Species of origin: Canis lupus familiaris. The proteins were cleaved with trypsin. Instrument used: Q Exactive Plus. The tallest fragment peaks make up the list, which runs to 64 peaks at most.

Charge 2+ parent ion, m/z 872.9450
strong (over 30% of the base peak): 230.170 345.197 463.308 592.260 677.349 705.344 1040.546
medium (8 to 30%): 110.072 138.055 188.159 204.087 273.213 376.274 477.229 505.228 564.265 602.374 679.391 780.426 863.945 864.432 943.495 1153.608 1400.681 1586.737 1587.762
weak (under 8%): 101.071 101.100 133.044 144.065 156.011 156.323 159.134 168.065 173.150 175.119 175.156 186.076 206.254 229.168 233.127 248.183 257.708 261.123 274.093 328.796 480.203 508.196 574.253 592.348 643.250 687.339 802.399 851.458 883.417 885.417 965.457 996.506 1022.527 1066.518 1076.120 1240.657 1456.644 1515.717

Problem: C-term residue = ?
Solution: Lysine, written K.

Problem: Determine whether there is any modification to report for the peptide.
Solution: Yes, as follows: a TMT 6/10/11-plex tag on the N-terminus, carbamidomethylation on C2 and a TMT 6/10/11-plex tag on K11.

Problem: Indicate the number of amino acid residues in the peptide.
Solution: 11 residues long.

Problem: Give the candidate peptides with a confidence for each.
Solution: (+229.16)-DC(+57.02)SLPYTSESK(+229.16)
Conf.: 0.99

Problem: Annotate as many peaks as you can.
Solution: [(133.044, "C(cam) immonium"), (230.170, "tag ion"), (233.127, "int PY-CO"), (261.123, "int PY"), (345.197, "b1"), (376.274, "y1"), (463.308, "y2"), (477.229, "a2"), (505.228, "b2"), (564.265, "a3"), (574.253, "b3-H2O"), (592.260, "b3"), (592.348, "y3"), (677.349, "a4"), (679.391, "y4"), (687.339, "b4-H2O"), (705.344, "b4"), (780.426, "y5"), (802.399, "b5"), (863.945, "p-H2O²⁺"), (864.432, "p-NH3²⁺"), (943.495, "y6"), (965.457, "b6"), (1022.527, "y7-H2O"), (1040.546, "y7"), (1066.518, "b7"), (1240.657, "y9"), (1400.681, "y10")]

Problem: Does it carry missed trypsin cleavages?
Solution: None.